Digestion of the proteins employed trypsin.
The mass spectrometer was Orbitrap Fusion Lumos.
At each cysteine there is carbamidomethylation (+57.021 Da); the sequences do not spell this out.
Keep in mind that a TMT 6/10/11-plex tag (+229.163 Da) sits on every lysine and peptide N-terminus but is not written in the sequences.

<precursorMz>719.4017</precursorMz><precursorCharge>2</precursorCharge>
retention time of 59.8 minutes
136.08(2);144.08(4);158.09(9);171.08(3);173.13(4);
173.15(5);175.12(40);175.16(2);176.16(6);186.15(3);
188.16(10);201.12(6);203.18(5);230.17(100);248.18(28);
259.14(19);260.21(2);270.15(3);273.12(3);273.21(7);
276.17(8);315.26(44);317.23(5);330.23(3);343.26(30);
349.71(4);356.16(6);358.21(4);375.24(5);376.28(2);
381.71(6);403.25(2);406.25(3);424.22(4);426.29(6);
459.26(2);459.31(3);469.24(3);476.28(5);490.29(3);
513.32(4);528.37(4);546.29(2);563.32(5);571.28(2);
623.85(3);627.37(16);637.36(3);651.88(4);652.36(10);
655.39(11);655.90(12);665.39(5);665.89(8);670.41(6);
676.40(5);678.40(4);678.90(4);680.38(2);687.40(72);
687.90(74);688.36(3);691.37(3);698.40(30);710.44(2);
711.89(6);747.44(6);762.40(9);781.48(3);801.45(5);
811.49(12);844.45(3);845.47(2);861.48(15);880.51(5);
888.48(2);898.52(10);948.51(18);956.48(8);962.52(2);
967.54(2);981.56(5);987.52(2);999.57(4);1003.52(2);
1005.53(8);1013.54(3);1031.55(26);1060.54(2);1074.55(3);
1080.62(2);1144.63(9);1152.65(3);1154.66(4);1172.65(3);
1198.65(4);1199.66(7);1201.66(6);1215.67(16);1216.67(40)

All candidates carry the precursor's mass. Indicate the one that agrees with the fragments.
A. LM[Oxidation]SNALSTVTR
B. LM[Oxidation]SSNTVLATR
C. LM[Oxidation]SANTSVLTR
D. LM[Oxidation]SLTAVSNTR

The peptide is LM[Oxidation]SNALSTVTR (A).

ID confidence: 99%
Peak annotations: 175.12 (y1); 276.17 (y2); 375.24 (y3); 476.28 (y4); 563.32 (y5); 676.40 (y6); 747.44 (y7); 861.48 (y8); 948.51 (y9); 343.26 (b1); 490.29 (b2); 691.37 (b4); 762.40 (b5); 962.52 (b7); 158.09 (y1-NH3); 259.14 (y2-NH3); 358.21 (y3-NH3); 459.26 (y4-NH3); 546.29 (y5-NH3); 844.45 (y8-NH3); 1031.55 (y10-CH4SO); 426.29 (b2-CH4SO); 513.32 (b3-CH4SO); 627.37 (b4-CH4SO); 698.40 (b5-CH4SO); 811.49 (b6-CH4SO); 898.52 (b7-CH4SO); 999.57 (b8-CH4SO); 1144.63 (b9-H2O); 315.26 (a1); 687.40 (precursor-CH4SO^2); 273.12 (int SNA); 230.17 (cleaved tag); 687.90 (precursor-CH4SO^2 isotope)